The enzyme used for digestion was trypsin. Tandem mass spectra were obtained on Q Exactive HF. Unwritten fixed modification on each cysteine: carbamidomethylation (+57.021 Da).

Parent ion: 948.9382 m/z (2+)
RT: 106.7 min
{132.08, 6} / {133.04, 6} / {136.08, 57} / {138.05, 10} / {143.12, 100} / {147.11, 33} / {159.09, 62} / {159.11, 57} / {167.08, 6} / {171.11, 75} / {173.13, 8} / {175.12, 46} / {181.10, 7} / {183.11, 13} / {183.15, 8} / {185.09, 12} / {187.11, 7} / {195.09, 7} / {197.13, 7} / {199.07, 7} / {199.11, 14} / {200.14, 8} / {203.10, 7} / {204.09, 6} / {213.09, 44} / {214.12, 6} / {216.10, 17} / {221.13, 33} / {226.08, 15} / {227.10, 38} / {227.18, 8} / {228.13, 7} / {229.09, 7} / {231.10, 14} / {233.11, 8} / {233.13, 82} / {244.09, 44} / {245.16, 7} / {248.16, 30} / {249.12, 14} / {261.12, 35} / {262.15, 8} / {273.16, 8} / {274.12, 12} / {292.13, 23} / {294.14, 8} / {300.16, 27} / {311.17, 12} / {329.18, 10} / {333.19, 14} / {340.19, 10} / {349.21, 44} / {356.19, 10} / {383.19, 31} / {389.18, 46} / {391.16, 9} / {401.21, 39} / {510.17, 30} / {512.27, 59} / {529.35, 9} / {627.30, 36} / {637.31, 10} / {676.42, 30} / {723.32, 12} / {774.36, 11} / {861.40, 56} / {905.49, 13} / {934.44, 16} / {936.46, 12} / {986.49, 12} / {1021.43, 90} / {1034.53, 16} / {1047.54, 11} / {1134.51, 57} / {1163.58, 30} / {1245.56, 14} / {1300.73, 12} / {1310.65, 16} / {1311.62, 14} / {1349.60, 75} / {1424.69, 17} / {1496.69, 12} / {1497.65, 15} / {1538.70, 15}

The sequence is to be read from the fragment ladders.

Precursor (2+) at m/z 948.9382: neutral mass 1895.862 Da.

y ladder, starting at 19.018 for water plus a proton, read from the C-terminus:
y1 147.11: +128.09 = K
y2 248.16: +101.05 = T
y3 349.21: +101.05 = T
y4 512.27: +163.06 = Y
y5 627.30: +115.03 = D
y6 774.36: +147.06 = F
y7 861.40: +87.04 = S
y8 1021.43: +160.03 = C(+57.02)
y9 1134.51: +113.08 = L/I
y11 1349.60: +215.09 = possibly N + T, or Q + S (order not shown)
y12 1496.69: +147.09 = F
Last y -> MH+ (whole peptide): 400.18 = an unread stretch

b series (read from the N-terminus; start 1.007, a proton):
b2 171.11: +170.10 = possibly A + V, or G + L/I (order not shown)
b3 300.16: +129.05 = E
b4 401.21: +101.05 = T

What the steps support is (170.10 Da)ETF(215.09 Da)LCSFDYTTK; they leave the rest open. Mass does not tell L from I, so L stands for either.

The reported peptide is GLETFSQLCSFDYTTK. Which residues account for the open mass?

170.10 = GL (calculated 170.106)
215.09 = SQ (calculated 215.091)
Its calculated mass is 1895.861 Da, and the precursor gives 1895.862.

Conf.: 99%
Assigned peaks: imm. C(cam) at 133.04, imm. Y at 136.08, a2 at 143.12, y1 at 147.11, b2 at 171.11, int. TT-H2O at 185.09, int. TT at 203.10, int. ET-H2O at 213.09, int. SQ at 216.10, int. TF-CO at 221.13, int. ET at 231.10, y2 at 248.16, int. TF at 249.12, int. LC at 274.12, b3 at 300.16, int. SQL-H2O at 311.17, int. SQL at 329.18, y3 at 349.21, b4-H2O at 383.19, b4 at 401.21, int. CSFD at 510.17, y4 at 512.27, y5 at 627.30, y6 at 774.36, y7 at 861.40, y8 at 1021.43, y9 at 1134.51, y10-NH3 at 1245.56, y11 at 1349.60, y12 at 1496.69
Further peaks fit a co-eluting peptide: ENINNFEENDFQILR [z=2] - y1 at 175.12, b2 at 244.09, y5 at 676.42, y7 at 905.49, y8 at 1034.53, y11 at 1424.69